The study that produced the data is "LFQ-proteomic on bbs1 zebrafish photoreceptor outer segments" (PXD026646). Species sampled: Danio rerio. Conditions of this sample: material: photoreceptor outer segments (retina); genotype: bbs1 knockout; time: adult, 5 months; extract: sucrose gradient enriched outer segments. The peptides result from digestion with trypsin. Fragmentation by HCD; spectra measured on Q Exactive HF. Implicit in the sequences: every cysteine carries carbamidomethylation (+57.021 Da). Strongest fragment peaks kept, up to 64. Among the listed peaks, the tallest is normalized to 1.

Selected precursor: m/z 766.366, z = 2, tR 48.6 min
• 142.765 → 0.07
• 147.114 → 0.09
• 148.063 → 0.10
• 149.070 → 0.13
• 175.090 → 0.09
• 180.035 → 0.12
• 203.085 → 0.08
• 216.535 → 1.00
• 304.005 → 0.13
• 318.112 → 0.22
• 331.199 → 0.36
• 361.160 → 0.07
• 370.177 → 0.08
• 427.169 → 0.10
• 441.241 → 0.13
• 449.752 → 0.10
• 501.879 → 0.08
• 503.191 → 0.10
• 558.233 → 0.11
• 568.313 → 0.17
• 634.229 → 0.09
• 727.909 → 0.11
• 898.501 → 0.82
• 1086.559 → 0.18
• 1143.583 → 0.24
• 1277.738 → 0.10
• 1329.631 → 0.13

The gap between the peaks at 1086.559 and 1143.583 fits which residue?
Subtraction gives 57.024, which matches the residue mass of glycine (G) (57.021).

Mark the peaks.
ion	m/z
y1	147.114
y3	331.199
y8	898.501
y8^2+	449.752
y10	1086.559
y11	1143.583
y13	1329.631
b2	203.085
b3	318.112
b6	503.191
b7	634.229
y4-H2O	441.241
a2	175.090
int(PQLTQ)	568.313

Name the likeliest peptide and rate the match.
MADAGGMPQLTQPSK
How sure: near certain
Also possible: none

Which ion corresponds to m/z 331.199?
mz=331.199; ion=y3; description=the last 3 residues (PSK), charge 1+

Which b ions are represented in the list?
b2, b3, b6 and b7.

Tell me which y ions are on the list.
y1, y3, y8, y10, y11 and y13.